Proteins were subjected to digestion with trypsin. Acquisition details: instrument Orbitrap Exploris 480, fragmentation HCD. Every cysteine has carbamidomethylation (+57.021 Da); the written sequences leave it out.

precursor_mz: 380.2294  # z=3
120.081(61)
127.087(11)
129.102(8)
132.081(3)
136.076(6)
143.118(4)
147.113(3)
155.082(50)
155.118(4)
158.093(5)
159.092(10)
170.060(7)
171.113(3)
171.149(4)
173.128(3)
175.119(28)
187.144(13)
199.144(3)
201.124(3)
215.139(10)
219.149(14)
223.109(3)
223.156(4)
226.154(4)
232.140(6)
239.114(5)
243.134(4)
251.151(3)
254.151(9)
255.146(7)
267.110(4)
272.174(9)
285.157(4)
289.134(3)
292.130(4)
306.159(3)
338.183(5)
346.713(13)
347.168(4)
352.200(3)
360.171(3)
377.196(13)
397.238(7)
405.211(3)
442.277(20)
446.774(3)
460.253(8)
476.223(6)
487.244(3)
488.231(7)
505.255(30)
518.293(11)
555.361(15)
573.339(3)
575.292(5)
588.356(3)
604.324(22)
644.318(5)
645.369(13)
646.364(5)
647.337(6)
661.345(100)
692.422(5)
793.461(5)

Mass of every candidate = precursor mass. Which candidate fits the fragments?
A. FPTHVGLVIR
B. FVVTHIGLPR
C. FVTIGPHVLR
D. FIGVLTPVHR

Option: B; peptide: FVVTHIGLPR. Match counts for b and y ions: 1 for A, 9 for B, 3 for C and 1 for D.

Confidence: 0.99
Peak labels: 120.081 [Imm-F], 175.119 [y1], 442.277 [y4], 555.361 [y5], 219.149 [a2], 346.713 [y6(2+)], 272.174 [y2], 397.238 [y7(2+)], 255.146 [y2-NH3], 692.422 [y6], 793.461 [y7], 338.183 [internal-VTH], 158.093 [y1-NH3], 352.200 [internal-THI], 446.774 [y8(2+)]